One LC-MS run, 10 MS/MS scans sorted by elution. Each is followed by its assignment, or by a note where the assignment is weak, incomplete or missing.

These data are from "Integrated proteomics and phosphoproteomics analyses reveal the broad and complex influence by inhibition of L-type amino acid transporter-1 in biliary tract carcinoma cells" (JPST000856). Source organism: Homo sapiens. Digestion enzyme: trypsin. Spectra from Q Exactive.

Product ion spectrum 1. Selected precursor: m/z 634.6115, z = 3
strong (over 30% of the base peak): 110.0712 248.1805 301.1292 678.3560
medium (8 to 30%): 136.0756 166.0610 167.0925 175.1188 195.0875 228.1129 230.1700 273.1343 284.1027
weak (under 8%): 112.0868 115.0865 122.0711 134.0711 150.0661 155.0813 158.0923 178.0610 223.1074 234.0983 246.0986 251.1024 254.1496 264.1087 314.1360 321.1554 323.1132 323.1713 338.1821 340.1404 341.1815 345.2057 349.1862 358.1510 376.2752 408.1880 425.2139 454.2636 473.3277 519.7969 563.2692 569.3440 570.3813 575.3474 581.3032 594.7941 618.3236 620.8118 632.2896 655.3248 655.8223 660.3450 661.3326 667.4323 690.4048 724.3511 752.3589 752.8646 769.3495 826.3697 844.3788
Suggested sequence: [TMT6plex]-YHGHSMS[Phospho]DPGVSYR (confidence 0.40); or [TMT6plex]-YHGHS[Phospho]MSDPGVSYR (confidence 0.35); or [TMT6plex]-Y[Phospho]HGHSMSDPGVSYR (confidence 0.15)
Observed mass: 1900.813 Da
Fragment assignments (first sequence): 175.1188: y1, 338.1821: y2, 425.2139: y3, 581.3032: y5, 678.3560: y6, 158.0923: y1-NH3, 321.1554: y2-NH3, 408.1880: y3-NH3, 660.3450: y6-H2O, 661.3326: y6-NH3, 254.1496: int(PGV), 341.1815: int(PGVS), 110.0712: Imm-H, 112.0868: Imm-R-NH3, 136.0756: Imm-Y, 230.1700: whole tag

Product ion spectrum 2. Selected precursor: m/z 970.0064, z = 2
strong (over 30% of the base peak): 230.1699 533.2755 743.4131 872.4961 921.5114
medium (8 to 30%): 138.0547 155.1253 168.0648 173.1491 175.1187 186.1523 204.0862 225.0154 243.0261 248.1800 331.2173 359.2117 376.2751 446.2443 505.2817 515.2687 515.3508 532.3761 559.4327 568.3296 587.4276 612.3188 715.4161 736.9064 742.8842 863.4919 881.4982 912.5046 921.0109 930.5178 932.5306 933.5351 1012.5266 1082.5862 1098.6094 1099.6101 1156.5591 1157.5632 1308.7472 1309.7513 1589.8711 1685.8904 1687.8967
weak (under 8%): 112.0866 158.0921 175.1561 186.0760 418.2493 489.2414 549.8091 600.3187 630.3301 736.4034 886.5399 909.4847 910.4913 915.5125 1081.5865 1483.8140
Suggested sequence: [TMT6plex]-ESSPIPS[Phospho]PTSDRK[TMT6plex] (confidence 0.90)
Elemental formula: C74[13C]8H138N19[15N]2O30P; Backbone bonds with an ion: 8 of 12; Protein: Spectrin beta chain, non-erythrocytic 1 (SPTBN1, Q01082); Observed mass: 1937.998 Da; Stretches of unproven order: P6-S7, P8-D11
Fragment assignments: 376.2751: y1, 532.3761: y2, 932.5306: y6, 359.2117: b1, 446.2443: b2, 533.2755: b3, 630.3301: b4, 743.4131: b5, 515.3508: y2-NH3, 915.5125: y6-NH3, 1098.6094: y8-H3PO4, 549.8091: y8-H3PO4(2+), 1308.7472: y10-H3PO4, 515.2687: b3-H2O, 612.3188: b4-H2O, 909.4847: b7-H3PO4, 331.2173: a1, 418.2493: a2, 505.2817: a3, 715.4161: a5, 921.0109: parent-H3PO4(2+), 112.0866: Imm-R-NH3, 230.1699: whole tag, 933.5351: y6 isotope, 1099.6101: y8-H3PO4 isotope, 1309.7513: y10-H3PO4 isotope

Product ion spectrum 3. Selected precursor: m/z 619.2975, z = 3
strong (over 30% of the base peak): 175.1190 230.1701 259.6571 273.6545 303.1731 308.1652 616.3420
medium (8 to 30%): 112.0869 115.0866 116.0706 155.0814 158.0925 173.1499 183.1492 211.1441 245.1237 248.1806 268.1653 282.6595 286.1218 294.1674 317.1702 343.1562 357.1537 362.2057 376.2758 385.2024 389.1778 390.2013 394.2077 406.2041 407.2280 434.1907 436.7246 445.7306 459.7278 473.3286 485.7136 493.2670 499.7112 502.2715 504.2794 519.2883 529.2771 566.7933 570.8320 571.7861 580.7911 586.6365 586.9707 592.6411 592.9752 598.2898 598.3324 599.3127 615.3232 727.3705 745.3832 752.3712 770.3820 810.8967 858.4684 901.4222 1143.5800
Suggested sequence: [TMT6plex]-C[Carbamidomethyl]RS[Phospho]PGMLEPLGSSR (confidence 0.99)
Elemental formula: C70[13C]4H128N22[15N]O26PS2; Backbone bonds with an ion: 10 of 13; Protein: Serine/arginine repetitive matrix protein 2 (SRRM2, Q9UQ35); Observed mass: 1854.871 Da; Stretches of unproven order: P4-G5, G11-S13
Fragment assignments: 175.1190: y1, 406.2041: y4, 519.2883: y5, 616.3420: y6, 745.3832: y7, 858.4684: y8, 1143.5800: y11, 390.2013: b1, 273.6545: b2(2+), 357.1537: b3(2+), 434.1907: b5(2+), 499.7112: b6(2+), 158.0925: y1-NH3, 245.1237: y2-NH3, 389.1778: y4-NH3, 598.3324: y6-H2O, 599.3127: y6-NH3, 727.3705: y7-H2O, 529.2771: b2-NH3, 615.3232: b3-H3PO4, 308.1652: b3-H3PO4(2+), 385.2024: b5-H3PO4(2+), 571.7861: b8-H3PO4(2+), 362.2057: a1, 586.6365: parent-H3PO4(3+), 155.0814: int(PG), 183.1492: int(PL-CO), 211.1441: int(PL), 268.1653: int(PLG), 286.1218: int(PGM), 112.0869: Imm-R-NH3, 230.1701: whole tag, 586.9707: parent-H3PO4(3+) isotope

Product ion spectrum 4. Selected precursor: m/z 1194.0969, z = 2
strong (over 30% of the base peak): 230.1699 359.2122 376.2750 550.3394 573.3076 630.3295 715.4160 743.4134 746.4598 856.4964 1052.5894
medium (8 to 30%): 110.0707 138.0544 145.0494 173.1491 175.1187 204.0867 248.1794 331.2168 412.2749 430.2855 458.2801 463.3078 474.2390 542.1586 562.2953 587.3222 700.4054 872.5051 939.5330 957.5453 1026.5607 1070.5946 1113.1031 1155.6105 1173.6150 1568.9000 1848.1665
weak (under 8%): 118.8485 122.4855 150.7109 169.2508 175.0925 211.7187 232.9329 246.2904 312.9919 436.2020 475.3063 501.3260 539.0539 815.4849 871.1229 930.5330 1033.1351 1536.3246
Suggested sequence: [TMT6plex]-EVDGLLTSEPM[Oxidation]GS[Phospho]PVSSK[TMT6plex] (confidence 0.99)
Elemental formula: C93[13C]8H170N21[15N]2O38PS; Backbone bonds with an ion: 12 of 17; Protein: Ataxin-2-like protein (ATXN2L, Q8WWM7); Observed mass: 2386.179 Da; Stretches of unproven order: S8-E9, P10-S13, P14-V15
Fragment assignments: 376.2750: y1, 463.3078: y2, 550.3394: y3, 746.4598: y5, 359.2122: b1, 458.2801: b2, 573.3076: b3, 630.3295: b4, 743.4134: b5, 856.4964: b6, 957.5453: b7, 1173.6150: b9, 815.4849: y6-H3PO4, 872.5051: y7-H3PO4, 939.5330: b7-H2O, 1026.5607: b8-H2O, 1155.6105: b9-H2O, 331.2168: a1, 430.2855: a2, 715.4160: a5, 230.1699: whole tag

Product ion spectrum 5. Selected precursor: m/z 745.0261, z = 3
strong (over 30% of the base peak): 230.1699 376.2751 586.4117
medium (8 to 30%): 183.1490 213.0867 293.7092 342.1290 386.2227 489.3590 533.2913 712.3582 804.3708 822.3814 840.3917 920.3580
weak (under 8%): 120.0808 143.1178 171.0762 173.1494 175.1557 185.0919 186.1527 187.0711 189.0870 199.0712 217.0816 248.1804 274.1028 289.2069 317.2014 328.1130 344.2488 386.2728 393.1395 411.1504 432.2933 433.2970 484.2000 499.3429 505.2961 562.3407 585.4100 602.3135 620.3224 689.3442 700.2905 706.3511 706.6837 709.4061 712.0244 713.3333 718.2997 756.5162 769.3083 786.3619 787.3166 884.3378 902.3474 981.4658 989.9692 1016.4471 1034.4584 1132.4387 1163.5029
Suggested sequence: [TMT6plex]-SS[Phospho]FSSDPDESEGIPLK[TMT6plex] (confidence 0.98)
Elemental formula: C88[13C]8H152N19[15N]2O37P; Backbone bonds with an ion: 9 of 15; Protein: Isoform Short of Proliferation marker protein Ki-67 (MKI67, P46013-2); Observed mass: 2232.056 Da; Stretches of unproven order: F3-S4, S5-D6, P7-D8, E9-E11, G12-I13
Fragment assignments: 376.2751: y1, 489.3590: y2, 586.4117: y3, 293.7092: y3(2+), 756.5162: y5, 317.2014: b1, 484.2000: b2, 718.2997: b4, 920.3580: b6, 1132.4387: b8, 386.2227: b2-H3PO4, 533.2913: b3-H3PO4, 620.3224: b4-H3PO4, 700.2905: b4-H2O, 787.3166: b5-H2O, 822.3814: b6-H3PO4, 902.3474: b6-H2O, 1034.4584: b8-H3PO4, 1163.5029: b9-H3PO4, 289.2069: a1, 185.0919: int(DP-CO), 187.0711: int(EG), 189.0870: int(ES-CO), 199.0712: int(ES-H2O), 213.0867: int(DP), 217.0816: int(ES), 274.1028: int(SEG), 328.1130: int(DPD), 342.1290: int(PDE), 120.0808: Imm-F, 230.1699: whole tag

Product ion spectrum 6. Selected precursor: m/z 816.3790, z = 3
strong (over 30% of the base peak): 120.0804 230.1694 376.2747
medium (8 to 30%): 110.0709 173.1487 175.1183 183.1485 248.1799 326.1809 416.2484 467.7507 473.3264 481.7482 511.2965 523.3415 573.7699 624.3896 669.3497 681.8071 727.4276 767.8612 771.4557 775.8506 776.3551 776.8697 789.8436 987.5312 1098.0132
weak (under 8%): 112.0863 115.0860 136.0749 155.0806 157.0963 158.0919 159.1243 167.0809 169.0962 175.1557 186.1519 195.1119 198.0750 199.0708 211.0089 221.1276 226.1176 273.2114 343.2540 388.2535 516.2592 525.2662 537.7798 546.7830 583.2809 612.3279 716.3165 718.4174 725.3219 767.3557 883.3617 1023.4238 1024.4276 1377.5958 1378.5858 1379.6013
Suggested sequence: [TMT6plex]-GGREGFES[Phospho]DTDSEFTFK[TMT6plex] (confidence 0.98)
Elemental formula: C98[13C]8H158N23[15N]2O39P; Backbone bonds with an ion: 6 of 16; Protein: LIM domain only protein 7 (LMO7, Q8WWI1); Observed mass: 2446.115 Da; Stretches of unproven order: G1-E7, S8-D11, S12-E13
Fragment assignments: 376.2747: y1, 523.3415: y2, 624.3896: y3, 771.4557: y4, 987.5312: y6, 481.7482: b7(2+), 612.3279: b4-NH3, 669.3497: b5-NH3, 516.2592: b8-H3PO4(2+), 573.7699: b9-H3PO4(2+), 681.8071: b11-H3PO4(2+), 725.3219: b12-H3PO4(2+), 789.8436: b13-H3PO4(2+), 112.0863: Imm-R-NH3, 120.0804: Imm-F, 230.1694: whole tag

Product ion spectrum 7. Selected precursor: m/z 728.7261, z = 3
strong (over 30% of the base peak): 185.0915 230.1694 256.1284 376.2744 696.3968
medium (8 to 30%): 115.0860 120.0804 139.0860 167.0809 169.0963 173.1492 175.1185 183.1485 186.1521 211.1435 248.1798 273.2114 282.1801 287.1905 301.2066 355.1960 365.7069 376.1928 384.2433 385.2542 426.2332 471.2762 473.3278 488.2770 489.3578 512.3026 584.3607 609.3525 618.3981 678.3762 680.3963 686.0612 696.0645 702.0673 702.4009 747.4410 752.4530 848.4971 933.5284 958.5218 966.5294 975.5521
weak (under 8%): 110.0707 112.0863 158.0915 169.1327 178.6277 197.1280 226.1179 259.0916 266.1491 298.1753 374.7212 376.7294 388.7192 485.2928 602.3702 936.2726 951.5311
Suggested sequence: [TMT6plex]-AST[Phospho]LLRDEELEEIK[TMT6plex] (confidence 0.55); or [TMT6plex]-AS[Phospho]TLLRDEELEEIK[TMT6plex] (confidence 0.40)
Protein: Calcineurin B homologous protein 1 (CHP1, Q99653); Observed mass: 2183.156 Da
Fragment assignments (first sequence): 376.2744: y1, 489.3578: y2, 618.3981: y3, 747.4410: y4, 301.2066: b1, 365.7069: y4-NH3(2+), 471.2762: b3-H3PO4, 584.3607: b4-H3PO4, 273.2114: a1, 696.0645: parent-H3PO4(3+), 112.0863: Imm-R-NH3, 230.1694: whole tag

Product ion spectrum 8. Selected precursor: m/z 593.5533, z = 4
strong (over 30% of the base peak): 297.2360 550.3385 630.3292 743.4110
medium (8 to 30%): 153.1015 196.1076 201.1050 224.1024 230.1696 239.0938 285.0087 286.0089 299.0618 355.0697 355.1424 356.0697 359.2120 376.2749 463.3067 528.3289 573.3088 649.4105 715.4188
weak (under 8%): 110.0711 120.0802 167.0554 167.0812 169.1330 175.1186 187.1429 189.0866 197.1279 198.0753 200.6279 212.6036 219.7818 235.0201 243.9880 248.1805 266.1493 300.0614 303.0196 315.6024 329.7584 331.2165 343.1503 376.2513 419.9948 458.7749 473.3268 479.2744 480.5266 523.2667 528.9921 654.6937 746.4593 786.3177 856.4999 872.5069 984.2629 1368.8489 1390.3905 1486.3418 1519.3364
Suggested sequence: [TMT6plex]-EVDGLLTSEPMGS[Phospho]PVSSK[TMT6plex] (confidence 0.85); or [TMT6plex]-EVDGLLTS[Phospho]EPMGSPVSSK[TMT6plex] (confidence 0.15)
Elemental formula: C93[13C]8H170N21[15N]2O37PS; Backbone bonds with an ion: 10 of 17; Protein: Ataxin-2-like protein (ATXN2L, Q8WWM7); Observed mass: 2370.184 Da; Stretches of unproven order: V2-D3, T7-S13
Fragment assignments (first sequence): 376.2749: y1, 463.3067: y2, 550.3385: y3, 649.4105: y4, 746.4593: y5, 359.2120: b1, 573.3088: b3, 630.3292: b4, 743.4110: b5, 856.4999: b6, 872.5069: y7-H3PO4, 331.2165: a1, 715.4188: a5, 356.0697: int(MGS[Phospho]), 230.1696: whole tag

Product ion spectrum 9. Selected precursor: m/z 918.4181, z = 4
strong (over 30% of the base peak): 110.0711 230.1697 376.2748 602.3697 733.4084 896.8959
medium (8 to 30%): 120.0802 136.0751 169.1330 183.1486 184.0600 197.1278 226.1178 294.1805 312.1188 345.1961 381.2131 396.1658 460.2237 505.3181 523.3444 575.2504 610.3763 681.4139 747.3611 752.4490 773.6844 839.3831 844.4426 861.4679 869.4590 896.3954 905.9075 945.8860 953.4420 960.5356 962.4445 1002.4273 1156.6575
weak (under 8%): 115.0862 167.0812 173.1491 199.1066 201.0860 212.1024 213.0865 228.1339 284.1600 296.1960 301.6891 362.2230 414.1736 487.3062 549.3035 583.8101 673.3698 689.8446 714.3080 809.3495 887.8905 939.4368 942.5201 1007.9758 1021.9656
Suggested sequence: [TMT6plex]-DDDAYK[TMT6plex]T[Phospho]EDS[Phospho]DDIHFEPVVQMPEK[TMT6plex] (confidence 0.99)
Elemental formula: C145[13C]12H241N32[15N]3O59P2S; Backbone bonds with an ion: 12 of 23; Observed mass: 3669.643 Da; Stretches of unproven order: A4-Y5, T7-E16, P17-V18
Fragment assignments: 376.2748: y1, 505.3181: y2, 602.3697: y3, 301.6891: y3(2+), 733.4084: y4, 861.4679: y5, 960.5356: y6, 1156.6575: y8, 345.1961: b1, 460.2237: b2, 575.2504: b3, 809.3495: b5, 583.8101: b6(2+), 487.3062: y2-H2O, 844.4426: y5-NH3, 942.5201: y6-H2O, 689.8446: b8-H3PO4(2+), 747.3611: b9-H3PO4(2+), 945.8860: b12-H3PO4(2+), 1002.4273: b13-H3PO4(2+), 169.1330: int(PV-CO), 197.1278: int(PV), 228.1339: int(VQ), 296.1960: int(PVV), 396.1658: int(HFE-H2O), 414.1736: int(HFE), 110.0711: Imm-H, 120.0802: Imm-F, 136.0751: Imm-Y, 230.1697: whole tag

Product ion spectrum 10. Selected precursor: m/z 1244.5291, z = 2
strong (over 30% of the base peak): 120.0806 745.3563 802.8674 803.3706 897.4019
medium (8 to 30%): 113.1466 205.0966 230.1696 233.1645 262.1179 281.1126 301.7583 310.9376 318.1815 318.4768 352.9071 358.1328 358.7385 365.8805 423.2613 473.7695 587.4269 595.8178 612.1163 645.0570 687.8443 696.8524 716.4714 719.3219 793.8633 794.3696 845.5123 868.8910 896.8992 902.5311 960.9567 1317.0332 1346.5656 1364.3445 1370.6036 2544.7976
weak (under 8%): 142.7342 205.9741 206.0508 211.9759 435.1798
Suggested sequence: [TMT6plex]-K[TMT6plex]EESEES[Phospho]DDDMGFGLFD (confidence 0.95)
Elemental formula: C97[13C]8H157N20[15N]2O43PS; Backbone bonds with an ion: 4 of 16; Observed mass: 2487.044 Da; Stretches of unproven order: S4-L15, F16-D17
Fragment assignments: 281.1126: y2, 587.4269: b1, 716.4714: b2, 845.5123: b3, 687.8443: b8-H3PO4(2+), 745.3563: b9-H3PO4(2+), 802.8674: b10-H3PO4(2+), 896.8992: b12-H3PO4(2+), 262.1179: int(GFG), 318.1815: int(FGL), 120.0806: Imm-F, 230.1696: whole tag, 803.3706: b10-H3PO4(2+) isotope